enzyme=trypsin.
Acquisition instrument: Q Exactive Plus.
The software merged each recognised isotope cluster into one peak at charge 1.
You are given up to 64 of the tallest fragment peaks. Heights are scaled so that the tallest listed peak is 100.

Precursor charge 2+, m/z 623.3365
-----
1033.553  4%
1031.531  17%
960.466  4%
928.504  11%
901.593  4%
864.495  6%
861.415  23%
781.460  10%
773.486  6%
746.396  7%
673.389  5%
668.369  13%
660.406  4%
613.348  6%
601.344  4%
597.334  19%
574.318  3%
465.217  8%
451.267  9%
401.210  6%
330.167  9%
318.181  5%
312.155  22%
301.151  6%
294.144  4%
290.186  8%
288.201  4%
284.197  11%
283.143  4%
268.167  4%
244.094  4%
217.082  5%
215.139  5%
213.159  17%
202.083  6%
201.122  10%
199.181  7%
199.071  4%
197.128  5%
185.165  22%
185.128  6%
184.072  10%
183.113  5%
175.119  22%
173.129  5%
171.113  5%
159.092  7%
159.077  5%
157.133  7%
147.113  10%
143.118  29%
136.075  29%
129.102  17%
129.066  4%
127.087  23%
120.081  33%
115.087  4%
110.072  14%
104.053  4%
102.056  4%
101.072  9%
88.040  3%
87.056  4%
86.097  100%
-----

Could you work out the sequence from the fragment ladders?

The precursor has m/z 623.3365 and charge 2+, which gives a neutral mass of 1244.658 Da.

Series: y; read from: C-terminus; start: water plus a proton (19.018):
y1 175.119: +156.101 = R
y? 597.334: +422.215 = a gap (residues unknown)
y? 668.369: +71.035 = A
y? 781.460: +113.091 = L/I
y? 928.504: +147.044 = M(+15.99)
Beyond the last y ion, up to the whole peptide (MH+): 317.16 = a gap (residues unknown)

The b-ion series, read from the N-terminus, with a start of 1.007 (one proton):
b1 171.113: +170.106 = L/I with the terminal +57.02
b2 318.181: +147.068 = F
b3 465.217: +147.036 = M(+15.99)
b? 746.396: +281.179 = a gap (residues unknown)

Across the two ladders, b 746.396 to the complement of y 597.334: 97.06 = P
Across the two ladders, b 746.396 to the complement of y 175.119: 325.16 = a gap (residues unknown)

Putting the steps together: [Carbamidomethyl]-LFM[Oxidation]LAP{325.16}R. This is not a full sequence. I and L are not distinguished.

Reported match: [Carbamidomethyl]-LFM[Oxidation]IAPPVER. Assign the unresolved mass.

PVE weighs 325.164, for the gap of 325.16.
Whole peptide: calculated 1244.659 Da, measured 1244.658.

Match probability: 85%
Fragment assignments:
y1	175.119
y5	597.334
y6	668.369
y7	781.460
y8	928.504
b1	171.113
b2	318.181
b3	465.217
b6	746.396
y8-CH4SO	864.495
a1	143.118
a2	290.186
L/I immonium	86.097
E immonium	102.056
M immonium	104.053
F immonium	120.081